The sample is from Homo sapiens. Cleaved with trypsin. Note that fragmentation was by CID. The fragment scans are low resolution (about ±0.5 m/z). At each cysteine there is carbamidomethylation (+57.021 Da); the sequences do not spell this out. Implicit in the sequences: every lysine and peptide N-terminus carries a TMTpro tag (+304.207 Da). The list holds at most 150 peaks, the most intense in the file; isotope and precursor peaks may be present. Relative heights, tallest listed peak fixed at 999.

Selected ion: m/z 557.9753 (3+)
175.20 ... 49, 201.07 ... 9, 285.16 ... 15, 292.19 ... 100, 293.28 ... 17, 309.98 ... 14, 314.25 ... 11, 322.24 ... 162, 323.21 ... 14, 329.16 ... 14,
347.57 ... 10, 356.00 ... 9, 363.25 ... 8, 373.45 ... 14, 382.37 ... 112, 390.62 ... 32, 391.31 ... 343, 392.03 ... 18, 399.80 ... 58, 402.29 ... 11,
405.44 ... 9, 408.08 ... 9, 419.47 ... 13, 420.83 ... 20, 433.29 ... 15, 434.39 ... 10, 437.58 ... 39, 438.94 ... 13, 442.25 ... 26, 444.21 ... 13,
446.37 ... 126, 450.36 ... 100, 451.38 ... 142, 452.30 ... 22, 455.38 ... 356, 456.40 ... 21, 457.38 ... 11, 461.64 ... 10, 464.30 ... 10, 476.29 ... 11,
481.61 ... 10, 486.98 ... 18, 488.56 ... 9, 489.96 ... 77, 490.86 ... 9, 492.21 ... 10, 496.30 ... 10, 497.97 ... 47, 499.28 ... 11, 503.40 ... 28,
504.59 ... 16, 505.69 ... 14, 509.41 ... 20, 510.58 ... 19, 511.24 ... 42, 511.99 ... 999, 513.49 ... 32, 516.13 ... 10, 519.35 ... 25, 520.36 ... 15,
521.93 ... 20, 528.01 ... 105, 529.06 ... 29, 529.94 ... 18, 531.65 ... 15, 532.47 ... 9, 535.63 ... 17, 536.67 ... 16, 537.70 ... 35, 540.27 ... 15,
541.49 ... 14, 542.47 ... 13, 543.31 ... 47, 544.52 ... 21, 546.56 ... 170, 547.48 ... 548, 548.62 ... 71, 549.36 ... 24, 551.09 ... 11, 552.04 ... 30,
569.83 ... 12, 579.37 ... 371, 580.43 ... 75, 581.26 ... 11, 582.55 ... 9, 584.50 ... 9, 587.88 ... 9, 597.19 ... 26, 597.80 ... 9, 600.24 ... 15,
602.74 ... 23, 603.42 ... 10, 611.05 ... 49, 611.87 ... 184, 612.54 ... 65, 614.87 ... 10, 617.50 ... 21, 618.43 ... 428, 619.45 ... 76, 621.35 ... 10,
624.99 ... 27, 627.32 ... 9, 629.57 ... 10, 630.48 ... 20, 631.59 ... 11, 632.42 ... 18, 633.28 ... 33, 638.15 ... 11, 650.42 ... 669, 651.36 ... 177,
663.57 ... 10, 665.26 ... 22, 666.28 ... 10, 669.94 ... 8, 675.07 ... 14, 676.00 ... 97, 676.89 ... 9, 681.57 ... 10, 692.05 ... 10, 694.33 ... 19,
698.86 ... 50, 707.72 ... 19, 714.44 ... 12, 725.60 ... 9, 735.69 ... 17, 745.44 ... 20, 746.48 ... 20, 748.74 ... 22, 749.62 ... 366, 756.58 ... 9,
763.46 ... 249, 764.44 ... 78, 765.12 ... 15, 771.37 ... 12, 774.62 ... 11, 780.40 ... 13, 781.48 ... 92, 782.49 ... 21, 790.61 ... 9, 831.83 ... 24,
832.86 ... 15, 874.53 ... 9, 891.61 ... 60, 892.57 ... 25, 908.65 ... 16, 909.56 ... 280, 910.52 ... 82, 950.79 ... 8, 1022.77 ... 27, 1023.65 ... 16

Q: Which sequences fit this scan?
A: ELAYQIAEQFR, 99%

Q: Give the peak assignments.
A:
175.20: y1+
322.24: y2+
382.37: y6++
391.31: b4++
446.37: y7++ or b5-H2O++
450.36: y3+
455.38: b5++
511.99: b6++
528.01: y8++
547.48: b7++ or b2+
579.37: y4+
580.43: y4+ M+1
611.87: b8++
618.43: b3+
619.45: b3+ M+1
650.42: y5+
651.36: y5+ M+1
676.00: b9++
746.48: y6-NH3+
749.62: b10++
763.46: y6+
764.44: y6+ M+1
781.48: b4+
782.49: b4+ M+1
909.56: b5+
910.52: b5+ M+1
1022.77: b6+
1023.65: b6+ M+1

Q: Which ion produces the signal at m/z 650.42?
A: m/z 650.42 = y5+; the last 5 residues (AEQFR), charge 1+.

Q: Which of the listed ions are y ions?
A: y1, y2, y3, y4, y5, y6 and y8.

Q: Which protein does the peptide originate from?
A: Probable ATP-dependent RNA helicase DDX49 (DDX49, Q9Y6V7), residues 81 to 91.